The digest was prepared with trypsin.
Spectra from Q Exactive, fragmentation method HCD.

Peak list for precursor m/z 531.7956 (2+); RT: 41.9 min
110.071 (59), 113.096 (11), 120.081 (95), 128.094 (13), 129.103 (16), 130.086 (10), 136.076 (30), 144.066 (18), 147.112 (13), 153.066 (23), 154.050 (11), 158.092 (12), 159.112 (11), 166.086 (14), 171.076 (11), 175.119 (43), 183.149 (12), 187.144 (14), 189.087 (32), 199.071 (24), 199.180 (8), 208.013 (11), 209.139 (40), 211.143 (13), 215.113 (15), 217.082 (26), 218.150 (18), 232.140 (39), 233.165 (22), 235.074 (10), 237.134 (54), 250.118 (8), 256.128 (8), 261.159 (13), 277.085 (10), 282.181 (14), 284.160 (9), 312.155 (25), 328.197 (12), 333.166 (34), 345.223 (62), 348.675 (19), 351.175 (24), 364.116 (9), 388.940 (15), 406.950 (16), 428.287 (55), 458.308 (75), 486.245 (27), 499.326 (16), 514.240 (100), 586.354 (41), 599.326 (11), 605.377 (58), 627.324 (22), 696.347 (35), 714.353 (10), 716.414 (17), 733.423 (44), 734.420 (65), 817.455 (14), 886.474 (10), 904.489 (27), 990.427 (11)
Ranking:
1. DTLFSAPIAK (prob. 0.99)
Modified residues: none | Formula: C49H79N11O15 | Theoretical neutral mass: 1061.5757 Da | Matched intensity: 27% | Cleavages seen: 7 of 9 | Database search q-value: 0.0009 | Observed mass: 1061.577 Da | Order not fixed by the main ion series: D1-T2, P7-I8
Fragment ions:
147.11	y1
218.15	y2
428.29	y4
499.33	y5
586.35	y6
733.42	y7
217.08	b2
129.10	y1-H2O
130.09	y1-NH3
199.07	b2-H2O
312.16	b3-H2O
189.09	a2
256.13	internal SAP
282.18	internal API
120.08	imm. F